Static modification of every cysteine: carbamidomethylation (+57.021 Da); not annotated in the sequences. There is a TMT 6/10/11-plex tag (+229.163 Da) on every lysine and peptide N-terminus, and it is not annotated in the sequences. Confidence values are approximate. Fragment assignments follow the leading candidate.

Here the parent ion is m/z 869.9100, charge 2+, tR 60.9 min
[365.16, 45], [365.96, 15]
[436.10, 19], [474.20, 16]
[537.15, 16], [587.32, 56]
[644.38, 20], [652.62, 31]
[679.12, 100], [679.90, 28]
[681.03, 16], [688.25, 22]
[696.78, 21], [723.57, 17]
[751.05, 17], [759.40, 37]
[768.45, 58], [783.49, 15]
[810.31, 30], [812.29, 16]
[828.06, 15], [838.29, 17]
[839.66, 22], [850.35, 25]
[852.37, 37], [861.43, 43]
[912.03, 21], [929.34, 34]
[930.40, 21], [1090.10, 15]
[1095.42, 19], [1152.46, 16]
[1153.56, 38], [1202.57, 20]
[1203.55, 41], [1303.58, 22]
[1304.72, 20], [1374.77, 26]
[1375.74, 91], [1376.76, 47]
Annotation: y2 = 365.16; y3 = 436.10; y4 = 537.15; y6 = 810.31; y9 = 1095.42; y10 = 1152.46; b2 = 474.20; b3 = 587.32; b4 = 644.38; b7 = 929.34; b9 = 1202.57; b10 = 1303.58; b11 = 1374.77; y2 isotope = 365.96; b7 isotope = 930.40; b10 isotope = 1304.72
Peptide call: DELGPSTCLTACW, 0.99
Calculated mass: 1737.7905 Da
Mass error: +8.6 ppm
Backbone bonds with an ion: 7 of 12
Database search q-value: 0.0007
Termini: one end was not made by the enzyme
Residues the ladder does not order: D1-E2, P5-T7, C8-L9, C12-W13

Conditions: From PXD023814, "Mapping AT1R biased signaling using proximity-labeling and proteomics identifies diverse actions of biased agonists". The sample derives from Homo sapiens. The sample: material: cells (streptavidin-enriched proximity-labeled proteins); genotype: doxycycline-inducible AT1R-APEX overexpression; extract: biotin-streptavidin enrichment; method: TMT multiplexed labeling, Orbitrap. Protease used: trypsin. Fragmentation mode: CID. Fragment m/z values are accurate only to about 0.5.